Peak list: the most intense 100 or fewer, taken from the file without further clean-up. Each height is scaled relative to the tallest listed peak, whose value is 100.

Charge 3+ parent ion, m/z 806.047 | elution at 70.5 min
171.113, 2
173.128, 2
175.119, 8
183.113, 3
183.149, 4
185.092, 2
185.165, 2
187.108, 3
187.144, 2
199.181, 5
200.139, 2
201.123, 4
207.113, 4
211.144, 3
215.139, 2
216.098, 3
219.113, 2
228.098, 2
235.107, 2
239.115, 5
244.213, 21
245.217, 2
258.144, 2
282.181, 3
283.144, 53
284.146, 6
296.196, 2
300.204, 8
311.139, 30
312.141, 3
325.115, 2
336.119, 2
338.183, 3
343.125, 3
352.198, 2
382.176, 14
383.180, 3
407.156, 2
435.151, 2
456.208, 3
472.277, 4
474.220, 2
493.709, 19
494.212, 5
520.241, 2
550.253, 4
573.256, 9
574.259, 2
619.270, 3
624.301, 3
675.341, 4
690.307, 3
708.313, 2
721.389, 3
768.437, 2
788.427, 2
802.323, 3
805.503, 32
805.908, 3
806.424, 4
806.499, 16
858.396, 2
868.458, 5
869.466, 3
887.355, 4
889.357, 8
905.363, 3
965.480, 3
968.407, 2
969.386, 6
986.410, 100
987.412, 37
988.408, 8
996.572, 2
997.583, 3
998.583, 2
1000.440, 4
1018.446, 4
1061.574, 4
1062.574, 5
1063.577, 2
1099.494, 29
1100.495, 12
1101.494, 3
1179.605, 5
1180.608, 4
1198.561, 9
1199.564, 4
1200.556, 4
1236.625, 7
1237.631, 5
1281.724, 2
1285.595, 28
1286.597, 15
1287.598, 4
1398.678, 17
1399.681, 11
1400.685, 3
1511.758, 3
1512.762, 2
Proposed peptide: YFAYGDSTIISVLPSNDC[+57.0215]HTR (99%)
PTMs: carbamidomethylation on C18
Chemical formula: C106H158N28O35S
Theoretical neutral mass: 2415.1165 Da
From protein: Rap-GAP domain-containing protein (EHI_138990, B1N3Q0)
Position in protein: 975-995
Organism: Entamoeba histolytica
Neutral mass: 2415.119 Da
Stretches of unproven order: Y1-F2, Y4-T8, N16-D17, H19-T20
Interpreted peaks: 173.128 (int(IS-CO)), 175.119 (y1), 183.113 (int(IS-H2O)), 183.149 (int(LP-CO)), 185.092 (int(PS)), 187.108 (int(SV)), 187.144 (int(TI-CO)), 201.123 (int(IS)), 207.113 (y3^2), 211.144 (int(LP)), 215.139 (int(TI)), 219.113 (int(FA)), 235.107 (int(AY)), 239.115 (int(HT)), 283.144 (a2), 284.146 (a2 iso1), 311.139 (b2), 312.141 (b2 iso1), 336.119 (int(YGD)), 382.176 (b3), 383.180 (b3 iso1), 407.156 (int(AYGD)), 493.709 (y8^2), 494.212 (y8^2 iso1), 550.253 (y9^2), 573.256 (y4), 574.259 (y4 iso1), 802.323 (y6), 887.355 (b8-H2O), 889.357 (y7), 905.363 (b8), 968.407 (y8-H2O), 969.386 (y8-NH3), 986.410 (y8), 987.412 (y8 iso1), 988.408 (y8 iso2), 1000.440 (b9-H2O), 1018.446 (b9), 1099.494 (y9), 1100.495 (y9 iso1), 1101.494 (y9 iso2), 1198.561 (y10), 1199.564 (y10 iso1), 1285.595 (y11), 1286.597 (y11 iso1), 1287.598 (y11 iso2), 1398.678 (y12), 1399.681 (y12 iso1), 1400.685 (y12 iso2), 1511.758 (y13), 1512.762 (y13 iso1)

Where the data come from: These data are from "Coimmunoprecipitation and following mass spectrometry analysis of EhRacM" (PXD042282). Organism of origin: Entamoeba histolytica HM-1:IMSS. The sample: strain: HM-1:IMSS; material: trophozoites; genotype: empty vector (pEhEx-HA mock); treatment: DSP crosslinking; medium: BIS medium; extract: anti-HA co-immunoprecipitation eluate. Proteolysis was carried out with trypsin. The mass spectrometer was Orbitrap Fusion Lumos.